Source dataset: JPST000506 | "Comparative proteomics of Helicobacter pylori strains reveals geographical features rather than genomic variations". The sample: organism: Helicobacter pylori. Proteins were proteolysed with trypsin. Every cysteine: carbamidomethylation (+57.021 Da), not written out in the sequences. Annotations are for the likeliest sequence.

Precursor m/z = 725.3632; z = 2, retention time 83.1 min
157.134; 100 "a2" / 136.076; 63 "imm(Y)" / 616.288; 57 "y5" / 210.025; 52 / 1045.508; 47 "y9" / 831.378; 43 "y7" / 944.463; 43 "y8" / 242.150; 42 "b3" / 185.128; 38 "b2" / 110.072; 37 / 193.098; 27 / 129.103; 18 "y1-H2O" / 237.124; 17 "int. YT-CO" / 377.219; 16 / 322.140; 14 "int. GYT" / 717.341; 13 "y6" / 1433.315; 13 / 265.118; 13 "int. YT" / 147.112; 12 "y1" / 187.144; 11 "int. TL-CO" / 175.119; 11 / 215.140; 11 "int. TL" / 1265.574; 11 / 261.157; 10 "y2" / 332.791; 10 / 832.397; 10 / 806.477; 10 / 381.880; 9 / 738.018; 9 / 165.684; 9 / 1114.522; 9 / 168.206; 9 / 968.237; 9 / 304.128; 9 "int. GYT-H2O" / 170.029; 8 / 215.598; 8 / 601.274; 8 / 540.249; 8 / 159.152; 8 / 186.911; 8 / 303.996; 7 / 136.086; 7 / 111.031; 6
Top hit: ALGYTLNTPEENK - 0.99
Mods: none; Formula: C63H100N16O23; Error: -2.0 ppm; Cleavages seen: 9 of 12; Protein match: ATP-dependent zinc metalloprotease FtsH (ftsH, P71408); Observed mass: 1448.712 Da; Peptide ends: one end was not made by the enzyme; Order taken from the database: A1-L2, P9-E11